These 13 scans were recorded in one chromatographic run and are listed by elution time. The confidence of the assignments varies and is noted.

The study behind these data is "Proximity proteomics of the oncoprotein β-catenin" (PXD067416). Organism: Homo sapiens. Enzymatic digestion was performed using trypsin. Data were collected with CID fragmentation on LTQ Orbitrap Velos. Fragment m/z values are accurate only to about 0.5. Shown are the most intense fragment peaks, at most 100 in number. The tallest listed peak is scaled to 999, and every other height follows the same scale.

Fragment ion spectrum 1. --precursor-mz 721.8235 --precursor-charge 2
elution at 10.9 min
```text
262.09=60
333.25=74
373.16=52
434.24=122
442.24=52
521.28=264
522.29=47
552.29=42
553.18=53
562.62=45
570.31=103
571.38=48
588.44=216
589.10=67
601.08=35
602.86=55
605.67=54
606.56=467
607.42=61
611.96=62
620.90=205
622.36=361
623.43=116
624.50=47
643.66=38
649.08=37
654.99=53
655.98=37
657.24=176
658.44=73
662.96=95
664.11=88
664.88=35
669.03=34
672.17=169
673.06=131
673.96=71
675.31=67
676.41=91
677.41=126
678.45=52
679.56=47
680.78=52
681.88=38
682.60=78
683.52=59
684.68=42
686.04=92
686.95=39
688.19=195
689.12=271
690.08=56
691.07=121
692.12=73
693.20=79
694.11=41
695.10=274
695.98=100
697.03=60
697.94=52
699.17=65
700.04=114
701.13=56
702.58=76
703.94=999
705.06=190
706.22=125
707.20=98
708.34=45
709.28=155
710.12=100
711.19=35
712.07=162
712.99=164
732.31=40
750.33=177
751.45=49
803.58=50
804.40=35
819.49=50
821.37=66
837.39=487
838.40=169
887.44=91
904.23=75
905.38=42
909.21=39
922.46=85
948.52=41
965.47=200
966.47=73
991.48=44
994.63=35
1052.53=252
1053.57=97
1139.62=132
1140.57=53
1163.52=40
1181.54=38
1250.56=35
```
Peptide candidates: {"N(+0.98)STSSQSQTSTASR": "98%"}
Modifications: deamidation on N1
Explained intensity: 36%
Source protein: Pre-mRNA 3'-end-processing factor FIP1 (FIP1L1, Q6UN15)
Taxon: Homo sapiens
Precursor neutral mass: 1441.632 Da
Order not shown by the fragments: N1-S2, S13-R14
Assigned peaks: 262.09 is y2, 333.25 is y3, 373.16 is b4-H2O, 434.24 is y4, 521.28 is y5, 522.29 is y5 iso1, 570.31 is y11^2, 620.90 is y12^2, 622.36 is y6, 623.43 is y6 iso1, 675.31 is b7-H2O, 693.20 is b7, 694.11 is b7 iso1, 712.99 is parent-H2O^2, 732.31 is y7-H2O, 750.33 is y7, 751.45 is y7 iso1, 819.49 is y8-H2O, 821.37 is b8, 837.39 is y8, 838.40 is y8 iso1, 922.46 is b9, 948.52 is y9-NH3, 965.47 is y9, 966.47 is y9 iso1, 991.48 is b10-H2O, 1052.53 is y10, 1053.57 is y10 iso1, 1139.62 is y11, 1140.57 is y11 iso1, 1163.52 is b12-H2O, 1181.54 is b12, 1250.56 is b13-H2O

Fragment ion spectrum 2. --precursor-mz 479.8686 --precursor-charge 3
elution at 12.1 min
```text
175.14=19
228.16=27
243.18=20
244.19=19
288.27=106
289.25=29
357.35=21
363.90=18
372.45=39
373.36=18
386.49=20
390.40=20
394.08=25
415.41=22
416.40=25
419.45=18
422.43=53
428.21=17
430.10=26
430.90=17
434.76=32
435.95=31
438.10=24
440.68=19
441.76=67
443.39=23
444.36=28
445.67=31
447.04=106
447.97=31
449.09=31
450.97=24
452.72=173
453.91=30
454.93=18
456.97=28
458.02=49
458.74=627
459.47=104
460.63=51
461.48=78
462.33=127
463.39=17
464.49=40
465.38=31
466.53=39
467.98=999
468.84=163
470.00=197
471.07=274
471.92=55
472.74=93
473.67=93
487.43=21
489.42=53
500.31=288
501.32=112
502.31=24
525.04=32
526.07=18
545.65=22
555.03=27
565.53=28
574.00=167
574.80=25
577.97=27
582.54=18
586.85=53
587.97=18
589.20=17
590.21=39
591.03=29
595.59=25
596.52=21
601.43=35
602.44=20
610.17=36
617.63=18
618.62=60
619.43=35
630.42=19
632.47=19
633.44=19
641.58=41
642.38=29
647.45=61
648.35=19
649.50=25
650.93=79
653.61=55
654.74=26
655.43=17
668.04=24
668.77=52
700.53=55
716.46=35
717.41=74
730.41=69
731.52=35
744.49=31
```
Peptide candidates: {"GAEDKSEEGEDN(+0.98)R via the M+1 peak": "55%", "GAEDKSEEGEDNR via the M+2 peak": "25%"}
A deamidated peptide is hard to tell from a heavier isotope of the unmodified one.
Precursor neutral mass: 1436.584 Da (M+1 peak)
Assigned peaks for the leading candidate: 473.67 is parent-H2O^3

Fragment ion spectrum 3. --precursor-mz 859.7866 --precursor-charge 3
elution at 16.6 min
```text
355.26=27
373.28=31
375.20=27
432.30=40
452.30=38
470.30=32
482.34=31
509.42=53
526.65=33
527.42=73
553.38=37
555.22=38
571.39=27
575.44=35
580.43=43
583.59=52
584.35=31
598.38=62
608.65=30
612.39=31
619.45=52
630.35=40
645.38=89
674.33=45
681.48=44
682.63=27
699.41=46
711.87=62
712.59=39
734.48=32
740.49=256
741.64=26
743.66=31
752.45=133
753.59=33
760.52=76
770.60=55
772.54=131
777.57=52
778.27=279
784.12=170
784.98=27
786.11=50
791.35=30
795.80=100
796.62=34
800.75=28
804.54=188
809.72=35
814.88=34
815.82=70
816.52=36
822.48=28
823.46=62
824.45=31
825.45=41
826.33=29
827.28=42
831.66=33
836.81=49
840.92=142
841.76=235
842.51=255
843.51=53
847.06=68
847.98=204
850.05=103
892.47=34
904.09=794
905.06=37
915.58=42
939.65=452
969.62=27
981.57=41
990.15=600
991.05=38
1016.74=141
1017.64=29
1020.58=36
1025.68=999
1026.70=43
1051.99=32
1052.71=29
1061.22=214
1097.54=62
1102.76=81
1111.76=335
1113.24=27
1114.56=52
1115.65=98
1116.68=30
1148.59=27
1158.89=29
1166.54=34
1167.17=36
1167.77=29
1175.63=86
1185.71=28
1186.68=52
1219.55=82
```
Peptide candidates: {"LLQTAATAAQQGGQANHPTAAVVTEK via the M+1 peak": "90%"}
Modifications: none
Explained intensity: 54%
Source protein: Signal transducer and activator of transcription 3 (STAT3, P40763)
Taxon: Homo sapiens
Precursor neutral mass: 2576.338 Da (M+1 peak)
Order not shown by the fragments: A9-Q10, G12-H17, P18-A21, V22-K26
Assigned peaks: 355.26 is b3, 527.42 is b5, 575.44 is y5, 598.38 is b6, 740.49 is y15^2, 752.45 is b8-H2O, 753.59 is b8-H2O iso1, 784.12 is y24^3, 795.80 is y16-H2O^2 or y16-NH3^2, 804.54 is y16^2, 904.09 is y18^2, 915.58 is y9, 939.65 is y19^2, 969.62 is b10, 990.15 is y20^2, 1016.74 is y21-H2O^2, 1025.68 is y21^2, 1061.22 is y22^2, 1097.54 is b11, 1102.76 is y23-H2O^2, 1111.76 is y23^2, 1175.63 is y24^2, 1219.55 is y12-H2O

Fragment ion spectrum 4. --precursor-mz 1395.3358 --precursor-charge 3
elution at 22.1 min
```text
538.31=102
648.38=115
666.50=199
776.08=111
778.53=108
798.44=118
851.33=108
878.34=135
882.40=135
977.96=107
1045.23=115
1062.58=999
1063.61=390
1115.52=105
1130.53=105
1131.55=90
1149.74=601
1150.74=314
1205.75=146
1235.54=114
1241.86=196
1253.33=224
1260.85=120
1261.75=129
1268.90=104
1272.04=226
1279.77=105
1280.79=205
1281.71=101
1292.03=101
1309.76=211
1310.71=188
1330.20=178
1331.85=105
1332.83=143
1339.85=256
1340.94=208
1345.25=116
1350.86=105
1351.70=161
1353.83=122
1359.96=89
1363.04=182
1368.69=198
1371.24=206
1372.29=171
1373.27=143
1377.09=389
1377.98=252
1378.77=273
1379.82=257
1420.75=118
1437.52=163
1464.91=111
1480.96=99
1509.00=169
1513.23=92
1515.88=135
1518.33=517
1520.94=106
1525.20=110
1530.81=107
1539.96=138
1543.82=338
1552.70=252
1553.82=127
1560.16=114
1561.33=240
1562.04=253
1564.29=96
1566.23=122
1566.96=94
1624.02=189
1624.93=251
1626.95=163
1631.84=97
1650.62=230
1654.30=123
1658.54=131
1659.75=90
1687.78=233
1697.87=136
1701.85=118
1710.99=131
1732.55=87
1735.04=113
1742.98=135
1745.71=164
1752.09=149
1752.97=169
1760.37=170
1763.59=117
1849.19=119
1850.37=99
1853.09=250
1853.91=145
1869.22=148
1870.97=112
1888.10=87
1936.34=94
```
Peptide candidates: {"TAQALAQ(+0.98)LAAQHSQSGSTTTSSWDMGSTTQSPSLVQYDLK": "65%", "TAQ(+0.98)ALAQLAAQHSQSGSTTTSSWDMGSTTQSPSLVQYDLK": "10%", "TAQALAQLAAQ(+0.98)HSQSGSTTTSSWDMGSTTQSPSLVQYDLK": "5%"}
Same sequence; the site is what is uncertain.
Precursor neutral mass: 4182.986 Da
Assigned peaks for the leading candidate: 538.31 is y4, 648.38 is y5-H2O, 666.50 is y5, 798.44 is b8, 977.96 is b20^2, 1062.58 is y9, 1063.61 is y9 iso1, 1115.52 is y20^2, 1149.74 is y10, 1150.74 is y10 iso1, 1205.75 is b12, 1309.76 is b26^2, 1378.77 is y12, 1379.82 is y12 iso1, 1420.75 is b14, 1518.33 is b30^2, 1562.04 is b31^2, 1566.96 is y14, 1624.02 is y15, 1658.54 is y31^2

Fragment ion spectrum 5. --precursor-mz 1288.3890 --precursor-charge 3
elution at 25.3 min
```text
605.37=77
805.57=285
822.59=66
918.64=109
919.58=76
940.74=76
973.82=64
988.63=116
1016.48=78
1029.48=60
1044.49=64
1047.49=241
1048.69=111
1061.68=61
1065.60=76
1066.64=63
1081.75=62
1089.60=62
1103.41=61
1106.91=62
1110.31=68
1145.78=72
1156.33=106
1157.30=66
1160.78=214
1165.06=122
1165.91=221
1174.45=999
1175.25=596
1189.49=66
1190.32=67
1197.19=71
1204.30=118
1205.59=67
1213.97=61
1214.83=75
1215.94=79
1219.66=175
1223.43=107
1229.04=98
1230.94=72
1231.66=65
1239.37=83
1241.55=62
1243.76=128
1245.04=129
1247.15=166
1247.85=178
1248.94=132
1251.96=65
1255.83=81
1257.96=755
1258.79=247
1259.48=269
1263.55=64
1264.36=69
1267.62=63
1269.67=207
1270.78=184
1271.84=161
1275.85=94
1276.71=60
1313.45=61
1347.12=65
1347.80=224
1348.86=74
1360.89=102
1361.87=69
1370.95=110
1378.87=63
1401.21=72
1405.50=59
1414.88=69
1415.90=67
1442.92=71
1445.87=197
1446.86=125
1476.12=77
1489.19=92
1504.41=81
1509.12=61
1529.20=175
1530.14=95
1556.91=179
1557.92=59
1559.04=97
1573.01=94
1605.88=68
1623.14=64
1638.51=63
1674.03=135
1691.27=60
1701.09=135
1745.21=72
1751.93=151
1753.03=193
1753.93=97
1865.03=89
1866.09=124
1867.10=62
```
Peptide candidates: {"KPGILGDSPLGALQPGAQPANPLLGELPAGGGLPPELPPR via the M+1 peak": "85%"}
Modifications: none
Explained intensity: 27%
Source protein: Ribonucleoprotein PTB-binding 1 (RAVER1, Q8IY67)
Taxon: Homo sapiens
Precursor neutral mass: 3862.145 Da (M+1 peak)
Order not shown by the fragments: K1-L10, G11-A12, P15-A17, P19-N21, P22-L24, G25-E26, A29-G32, P34-E36, L37-R40
Assigned peaks: 805.57 is y7, 918.64 is y8, 919.58 is y8 iso1, 940.74 is y19^2, 1081.75 is y22^2, 1106.91 is b12, 1145.78 is y23^2, 1160.78 is y12, 1219.66 is b13, 1247.15 is b26^2, 1257.96 is y13, 1258.79 is y13 iso1, 1347.80 is b14, 1348.86 is b14 iso1, 1370.95 is y14, 1442.92 is y30^2, 1556.91 is y16, 1557.92 is y16 iso1, 1573.01 is b17, 1691.27 is b36^2, 1701.09 is b18

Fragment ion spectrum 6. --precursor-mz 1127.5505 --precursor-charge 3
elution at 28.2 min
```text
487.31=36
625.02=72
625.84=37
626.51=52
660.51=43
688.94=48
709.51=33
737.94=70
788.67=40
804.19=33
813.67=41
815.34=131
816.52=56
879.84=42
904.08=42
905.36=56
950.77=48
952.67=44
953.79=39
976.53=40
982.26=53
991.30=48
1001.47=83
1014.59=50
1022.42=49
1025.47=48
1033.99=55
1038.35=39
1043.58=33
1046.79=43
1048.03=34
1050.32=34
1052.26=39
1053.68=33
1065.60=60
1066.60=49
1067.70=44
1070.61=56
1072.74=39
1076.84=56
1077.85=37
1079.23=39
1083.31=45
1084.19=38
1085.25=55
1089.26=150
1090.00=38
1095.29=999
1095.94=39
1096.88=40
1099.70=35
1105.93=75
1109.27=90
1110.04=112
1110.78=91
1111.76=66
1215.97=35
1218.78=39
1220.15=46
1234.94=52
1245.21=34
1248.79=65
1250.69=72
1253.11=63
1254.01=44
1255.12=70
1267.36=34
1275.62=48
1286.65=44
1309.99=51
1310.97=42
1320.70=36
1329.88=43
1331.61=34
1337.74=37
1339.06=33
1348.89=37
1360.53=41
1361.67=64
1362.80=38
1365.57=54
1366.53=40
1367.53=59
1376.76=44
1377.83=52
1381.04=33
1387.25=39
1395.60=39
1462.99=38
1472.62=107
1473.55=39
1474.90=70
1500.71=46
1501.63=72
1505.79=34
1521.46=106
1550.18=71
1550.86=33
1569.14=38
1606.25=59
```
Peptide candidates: {"GPQGPGGGGINVQEILTSIMGS(+79.97)PNSHPSEELLK": "80%", "GPQGPGGGGINVQEILTS(+79.97)IMGSPNSHPSEELLK": "10%"}
Same sequence; the site is what is uncertain.
Source protein: Serine/threonine-protein phosphatase 1 regulatory subunit 10 (PPP1R10, Q96QC0)
Taxon: Homo sapiens
Precursor neutral mass: 3379.630 Da
Assigned peaks for the leading candidate: 815.34 is y7, 816.52 is y7 iso1, 952.67 is y8, 1001.47 is y18-H2O^2, 1095.29 is parent-H3PO4^3, 1248.79 is b14, 1250.69 is y11, 1361.67 is b15, 1362.80 is b15 iso1, 1376.76 is y13-H3PO4, 1472.62 is y29-H3PO4^2 or y28^2, 1521.46 is y29^2

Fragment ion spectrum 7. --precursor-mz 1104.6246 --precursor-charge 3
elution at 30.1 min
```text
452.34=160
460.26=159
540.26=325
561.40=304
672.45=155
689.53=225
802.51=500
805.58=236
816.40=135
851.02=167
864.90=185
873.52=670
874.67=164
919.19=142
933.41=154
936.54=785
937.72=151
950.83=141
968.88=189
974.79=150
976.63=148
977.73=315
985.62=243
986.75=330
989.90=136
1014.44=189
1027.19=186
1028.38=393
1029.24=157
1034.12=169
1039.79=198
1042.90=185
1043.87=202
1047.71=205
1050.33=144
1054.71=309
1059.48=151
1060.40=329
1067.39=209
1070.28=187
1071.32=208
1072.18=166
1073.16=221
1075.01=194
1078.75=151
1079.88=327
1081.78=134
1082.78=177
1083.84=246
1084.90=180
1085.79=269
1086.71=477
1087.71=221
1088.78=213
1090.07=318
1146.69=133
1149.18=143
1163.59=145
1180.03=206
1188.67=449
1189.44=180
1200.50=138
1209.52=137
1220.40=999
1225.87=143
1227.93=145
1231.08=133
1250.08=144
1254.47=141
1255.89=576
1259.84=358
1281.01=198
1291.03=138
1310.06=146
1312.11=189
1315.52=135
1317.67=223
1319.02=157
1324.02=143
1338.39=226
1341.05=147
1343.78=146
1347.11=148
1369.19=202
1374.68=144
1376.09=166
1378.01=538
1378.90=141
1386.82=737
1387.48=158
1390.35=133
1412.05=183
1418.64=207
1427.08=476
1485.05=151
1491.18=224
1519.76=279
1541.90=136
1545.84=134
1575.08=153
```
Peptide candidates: {"QGLLGAPPAMPLLN(+0.98)GPALSTALLQLALQTQGQK": "98%"}
Modifications: deamidation on N14
Explained intensity: 40%
Source protein: Ribonucleoprotein PTB-binding 1 (RAVER1, Q8IY67)
Taxon: Homo sapiens
Precursor neutral mass: 3310.852 Da
Order not shown by the fragments: Q1-A6, P8-A9, P11-L12, N14-T20, A21-L25, G31-K33
Assigned peaks: 452.34 is b5-NH3, 460.26 is y4, 540.26 is b6, 561.40 is y5, 672.45 is y6-NH3, 689.53 is y6, 802.51 is y7, 805.58 is b9, 873.52 is y8, 874.67 is y8 iso1, 936.54 is b10, 937.72 is b10 iso1, 977.73 is b21-H2O^2, 986.75 is b21^2 or y9, 1027.19 is y20^2, 1083.84 is y21^2, 1146.69 is b12, 1188.67 is y23^2, 1220.40 is b25^2, 1254.47 is y24^2, 1255.89 is b26^2, 1259.84 is b13, 1338.39 is y26^2, 1386.82 is y27^2, 1412.05 is y13, 1427.08 is b29^2, 1491.18 is b30^2

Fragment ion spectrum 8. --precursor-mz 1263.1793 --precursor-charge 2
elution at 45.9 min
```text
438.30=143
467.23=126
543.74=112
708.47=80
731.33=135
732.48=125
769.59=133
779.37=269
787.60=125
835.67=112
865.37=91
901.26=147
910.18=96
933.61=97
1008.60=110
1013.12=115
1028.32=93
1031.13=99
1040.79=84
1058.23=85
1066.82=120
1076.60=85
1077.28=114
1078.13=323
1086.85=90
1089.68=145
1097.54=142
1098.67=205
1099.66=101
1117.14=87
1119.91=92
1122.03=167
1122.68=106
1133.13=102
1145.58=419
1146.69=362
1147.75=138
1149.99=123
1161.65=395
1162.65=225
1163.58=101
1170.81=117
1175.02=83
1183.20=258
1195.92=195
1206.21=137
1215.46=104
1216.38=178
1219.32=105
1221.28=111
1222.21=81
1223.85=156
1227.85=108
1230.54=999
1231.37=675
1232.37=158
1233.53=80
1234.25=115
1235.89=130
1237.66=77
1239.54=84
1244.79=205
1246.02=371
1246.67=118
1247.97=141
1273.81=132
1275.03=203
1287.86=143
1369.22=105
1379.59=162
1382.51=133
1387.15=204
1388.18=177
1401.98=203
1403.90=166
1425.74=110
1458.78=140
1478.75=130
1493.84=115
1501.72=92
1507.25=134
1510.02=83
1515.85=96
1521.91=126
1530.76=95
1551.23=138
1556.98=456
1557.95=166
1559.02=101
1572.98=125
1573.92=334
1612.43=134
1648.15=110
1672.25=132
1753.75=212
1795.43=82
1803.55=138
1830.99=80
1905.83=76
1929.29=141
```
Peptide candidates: {"Q(+0.98)GALLLEQDGIIKPWMGGEISLR": "15%", "QGALLLEQ(+0.98)DGIIKPWMGGEISLR": "15%", "QGALLLEQDGIIKPWMGGEISLR via the M+1 peak": "10%"}
Precursor neutral mass: 2524.344 Da
Assigned peaks for the leading candidate: 467.23 is b5-NH3, 708.47 is b7-H2O, 731.33 is y7, 1008.60 is b10-H2O, 1078.13 is y19^2, 1122.68 is b11-NH3, 1145.58 is y10, 1146.69 is y10 iso1, 1273.81 is y11, 1556.98 is y14, 1557.95 is y14 iso1

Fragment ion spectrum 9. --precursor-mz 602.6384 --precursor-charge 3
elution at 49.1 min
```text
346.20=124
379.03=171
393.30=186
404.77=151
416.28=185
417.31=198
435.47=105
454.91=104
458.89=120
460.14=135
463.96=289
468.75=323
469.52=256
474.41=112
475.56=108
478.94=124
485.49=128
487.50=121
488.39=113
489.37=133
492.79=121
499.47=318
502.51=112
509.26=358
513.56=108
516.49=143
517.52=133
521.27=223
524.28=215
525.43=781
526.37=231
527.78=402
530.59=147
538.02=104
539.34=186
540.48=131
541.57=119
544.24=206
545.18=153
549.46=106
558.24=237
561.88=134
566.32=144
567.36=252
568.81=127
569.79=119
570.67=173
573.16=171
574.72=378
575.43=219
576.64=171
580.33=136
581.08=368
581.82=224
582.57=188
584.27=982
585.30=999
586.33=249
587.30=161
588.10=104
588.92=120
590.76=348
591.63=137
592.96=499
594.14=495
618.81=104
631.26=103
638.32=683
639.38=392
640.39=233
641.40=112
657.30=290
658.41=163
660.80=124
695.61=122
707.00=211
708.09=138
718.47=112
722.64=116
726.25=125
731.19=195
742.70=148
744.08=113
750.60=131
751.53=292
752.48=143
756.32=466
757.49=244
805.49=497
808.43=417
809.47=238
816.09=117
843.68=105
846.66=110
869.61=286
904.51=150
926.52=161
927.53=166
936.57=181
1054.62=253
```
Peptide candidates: {"TGDAAQIVIGAGINMAM(+15.99)R via the M+1 peak": "90%"}
Modifications: oxidation on M17
Explained intensity: 41%
Source protein: Bifunctional ligase/repressor BirA (birA, P06709)
Taxon: Escherichia coli
Precursor neutral mass: 1804.893 Da (M+1 peak)
Order not shown by the fragments: T1-A4
Assigned peaks: 393.30 is y3, 416.28 is b5, 435.47 is b9^2, 463.96 is b10^2, 468.75 is y9^2, 499.47 is b11^2, 524.28 is y4, 525.43 is y10^2, 527.78 is b12^2, 544.24 is b6, 574.72 is y11^2, 584.27 is b13^2, 638.32 is y5, 657.30 is b7, 658.41 is b7 iso1, 695.61 is y13^2, 707.00 is b15^2, 731.19 is y14^2, 742.70 is b16^2, 751.53 is y6, 752.48 is y6 iso1, 756.32 is b8, 757.49 is b8 iso1, 808.43 is y7, 809.47 is y7 iso1, 816.09 is b17^2, 869.61 is b9, 926.52 is b10, 936.57 is y9, 1054.62 is b12

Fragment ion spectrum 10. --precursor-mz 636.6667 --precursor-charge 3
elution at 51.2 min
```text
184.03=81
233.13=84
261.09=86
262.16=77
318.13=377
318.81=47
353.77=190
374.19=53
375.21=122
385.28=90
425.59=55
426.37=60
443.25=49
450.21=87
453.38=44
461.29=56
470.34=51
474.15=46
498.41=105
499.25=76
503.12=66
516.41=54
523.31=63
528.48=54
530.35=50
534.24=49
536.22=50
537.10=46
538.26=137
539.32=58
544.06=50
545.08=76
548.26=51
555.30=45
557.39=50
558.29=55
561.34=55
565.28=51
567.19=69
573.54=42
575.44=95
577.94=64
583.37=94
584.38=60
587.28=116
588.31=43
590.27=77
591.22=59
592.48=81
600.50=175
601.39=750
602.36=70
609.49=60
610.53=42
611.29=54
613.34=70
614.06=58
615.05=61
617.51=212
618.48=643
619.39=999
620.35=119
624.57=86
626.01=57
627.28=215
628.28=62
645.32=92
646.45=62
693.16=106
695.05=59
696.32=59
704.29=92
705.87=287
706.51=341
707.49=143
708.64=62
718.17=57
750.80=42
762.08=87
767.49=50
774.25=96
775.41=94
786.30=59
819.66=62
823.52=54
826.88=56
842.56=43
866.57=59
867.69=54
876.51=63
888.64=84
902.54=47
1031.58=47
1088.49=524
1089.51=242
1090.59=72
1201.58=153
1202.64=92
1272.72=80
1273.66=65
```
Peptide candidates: {"AALELFEQEGLAPYLSR via the M+1 peak": "85%"}
Modifications: none
Explained intensity: 39%
Source protein: Bifunctional ligase/repressor BirA (birA, P06709)
Taxon: Escherichia coli
Precursor neutral mass: 1906.978 Da (M+1 peak)
Order not shown by the fragments: A1-E4, L15-R17
Assigned peaks: 318.13 is y5^2, 353.77 is y6^2, 375.21 is y3, 385.28 is b4, 498.41 is b5, 538.26 is y4, 539.32 is y4 iso1, 592.48 is b11-H2O^2, 601.39 is b11^2, 627.28 is b6-H2O, 628.28 is b6-H2O iso1, 645.32 is b6, 706.51 is y6, 707.49 is y6 iso1, 762.08 is y13^2, 774.25 is b7, 876.51 is y8, 902.54 is b8, 1031.58 is b9, 1088.49 is b10, 1089.51 is b10 iso1, 1201.58 is b11, 1202.64 is b11 iso1, 1272.72 is b12, 1273.66 is b12 iso1

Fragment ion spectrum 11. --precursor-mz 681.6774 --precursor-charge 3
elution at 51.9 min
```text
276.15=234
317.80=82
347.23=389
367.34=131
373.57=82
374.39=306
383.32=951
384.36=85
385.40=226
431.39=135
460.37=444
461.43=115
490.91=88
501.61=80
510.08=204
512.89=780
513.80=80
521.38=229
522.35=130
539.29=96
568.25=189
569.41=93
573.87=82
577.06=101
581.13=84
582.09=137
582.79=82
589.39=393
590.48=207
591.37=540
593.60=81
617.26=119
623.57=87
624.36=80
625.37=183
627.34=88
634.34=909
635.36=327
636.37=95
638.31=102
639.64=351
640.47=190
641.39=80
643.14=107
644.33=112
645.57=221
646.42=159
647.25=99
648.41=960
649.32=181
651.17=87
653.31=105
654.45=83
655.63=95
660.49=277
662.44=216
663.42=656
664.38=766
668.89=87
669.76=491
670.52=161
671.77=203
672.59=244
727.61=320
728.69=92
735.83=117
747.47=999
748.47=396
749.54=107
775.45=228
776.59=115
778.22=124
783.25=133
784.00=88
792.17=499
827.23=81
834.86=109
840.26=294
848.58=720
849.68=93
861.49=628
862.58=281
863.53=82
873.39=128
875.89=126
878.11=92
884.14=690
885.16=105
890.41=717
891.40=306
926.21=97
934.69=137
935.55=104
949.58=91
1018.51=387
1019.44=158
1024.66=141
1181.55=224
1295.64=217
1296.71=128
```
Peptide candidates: {"HAVVNLINYQDDAELATR via the M+1 peak": "85%"}
Modifications: none
Explained intensity: 55%
Source protein: Catenin beta-1 (CTNNB1, P35222)
Taxon: Homo sapiens
Precursor neutral mass: 2042.010 Da (M+1 peak)
Order not shown by the fragments: H1-N5
Assigned peaks: 276.15 is y2, 317.80 is b6^2, 347.23 is y3, 374.39 is b7^2, 431.39 is b8^2, 460.37 is y4, 461.43 is y4 iso1, 512.89 is b9^2, 521.38 is b5, 577.06 is b10^2, 589.39 is y5, 591.37 is y10^2, 634.34 is b6 or b11^2, 648.41 is y11^2, 660.49 is y6, 727.61 is b13^2, 747.47 is b7, 748.47 is b7 iso1, 775.45 is y7, 776.59 is y7 iso1, 792.17 is b14^2, 848.58 is b15^2, 861.49 is b8, 862.58 is b8 iso1, 873.39 is y8-NH3, 884.14 is b16^2, 890.41 is y8, 891.40 is y8 iso1, 934.69 is b17^2, 1018.51 is y9, 1019.44 is y9 iso1, 1024.66 is b9, 1181.55 is y10, 1295.64 is y11, 1296.71 is y11 iso1

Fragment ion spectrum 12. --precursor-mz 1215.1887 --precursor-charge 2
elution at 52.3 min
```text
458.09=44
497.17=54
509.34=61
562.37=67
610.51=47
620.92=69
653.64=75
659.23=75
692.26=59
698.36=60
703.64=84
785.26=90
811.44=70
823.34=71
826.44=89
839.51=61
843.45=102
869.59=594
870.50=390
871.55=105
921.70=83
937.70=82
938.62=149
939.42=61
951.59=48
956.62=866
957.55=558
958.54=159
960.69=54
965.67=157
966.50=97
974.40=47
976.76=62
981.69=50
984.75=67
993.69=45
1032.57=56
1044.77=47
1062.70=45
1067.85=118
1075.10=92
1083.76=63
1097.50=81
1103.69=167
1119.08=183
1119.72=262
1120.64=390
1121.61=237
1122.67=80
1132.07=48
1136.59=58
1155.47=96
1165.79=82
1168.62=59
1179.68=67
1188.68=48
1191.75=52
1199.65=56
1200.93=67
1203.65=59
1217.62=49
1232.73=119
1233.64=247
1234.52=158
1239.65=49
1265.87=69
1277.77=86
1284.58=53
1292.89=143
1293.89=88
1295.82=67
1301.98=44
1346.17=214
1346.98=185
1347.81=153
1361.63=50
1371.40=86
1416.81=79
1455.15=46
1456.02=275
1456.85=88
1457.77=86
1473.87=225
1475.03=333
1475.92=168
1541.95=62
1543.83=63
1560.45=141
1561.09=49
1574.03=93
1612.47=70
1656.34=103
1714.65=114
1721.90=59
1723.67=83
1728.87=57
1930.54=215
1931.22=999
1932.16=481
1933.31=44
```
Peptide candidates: {"GLNTIPLFVQLLYSPIEN(+0.98)IQR": "20%", "GLNTIPLFVQ(+0.98)LLYSPIENIQR": "20%", "GLNTIPLFVQLLYSPIENIQ(+0.98)R": "10%"}
Same sequence; the site is what is uncertain.
Precursor neutral mass: 2428.363 Da
Assigned peaks for the leading candidate: 839.51 is b8-NH3, 937.70 is b9-H2O, 938.62 is b9-NH3, 939.42 is b9-NH3 iso1, 1083.76 is b10, 1103.69 is y9-NH3, 1120.64 is y9, 1121.61 is y9 iso1, 1179.68 is b11-NH3, 1233.64 is y10, 1234.52 is y10 iso1, 1292.89 is b12-NH3, 1293.89 is b12-NH3 iso1, 1456.02 is b13-NH3, 1456.85 is b13-NH3 iso1, 1475.03 is y12, 1475.92 is y12 iso1, 1541.95 is b14-H2O, 1574.03 is y13, 1931.22 is y16, 1932.16 is y16 iso1

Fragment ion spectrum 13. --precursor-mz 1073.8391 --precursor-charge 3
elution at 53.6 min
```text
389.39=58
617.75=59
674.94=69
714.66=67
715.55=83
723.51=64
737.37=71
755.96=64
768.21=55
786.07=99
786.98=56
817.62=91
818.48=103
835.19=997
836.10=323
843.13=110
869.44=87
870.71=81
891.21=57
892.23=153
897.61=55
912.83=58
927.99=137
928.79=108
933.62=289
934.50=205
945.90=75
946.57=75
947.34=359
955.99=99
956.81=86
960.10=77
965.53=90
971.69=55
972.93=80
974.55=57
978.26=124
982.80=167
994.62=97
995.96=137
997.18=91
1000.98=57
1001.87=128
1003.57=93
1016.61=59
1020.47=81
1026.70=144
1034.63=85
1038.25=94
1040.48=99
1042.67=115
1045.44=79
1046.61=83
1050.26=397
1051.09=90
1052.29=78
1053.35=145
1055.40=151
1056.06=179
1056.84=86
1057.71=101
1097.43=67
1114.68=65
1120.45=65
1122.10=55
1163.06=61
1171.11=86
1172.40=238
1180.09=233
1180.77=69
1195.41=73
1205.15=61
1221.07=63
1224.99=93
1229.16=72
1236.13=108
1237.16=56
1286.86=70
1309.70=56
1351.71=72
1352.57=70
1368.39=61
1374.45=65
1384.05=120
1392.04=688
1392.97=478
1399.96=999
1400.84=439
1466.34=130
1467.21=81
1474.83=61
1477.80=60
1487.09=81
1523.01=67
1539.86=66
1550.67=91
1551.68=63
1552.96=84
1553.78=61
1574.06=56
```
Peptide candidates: {"AAMFPETLDEGM(+15.99)QIPSTQFDAAHPTN(+0.98)VQR": "40%", "AAMFPETLDEGM(+15.99)QIPSTQFDAAHPTNVQ(+0.98)R": "25%", "AAMFPETLDEGM(+15.99)QIPSTQFDAAHPTNVQR via the M+1 peak": "5%", "AAMFPETLDEGM(+15.99)QIPSTQ(+0.98)FDAAHPTNVQR": "5%"}
Precursor neutral mass: 3218.495 Da
Assigned peaks for the leading candidate: 715.55 is y6, 835.19 is y15^2, 892.23 is y16^2, 955.99 is y17^2, 982.80 is b18^2 or y26^3, 994.62 is y9, 1026.70 is y27^3, 1050.26 is y28^3, 1056.06 is b19^2, 1171.11 is y21-H2O^2, 1180.09 is y21^2, 1309.70 is b12, 1351.71 is y24^2, 1399.96 is y25^2, 1550.67 is b14, 1551.68 is b14 iso1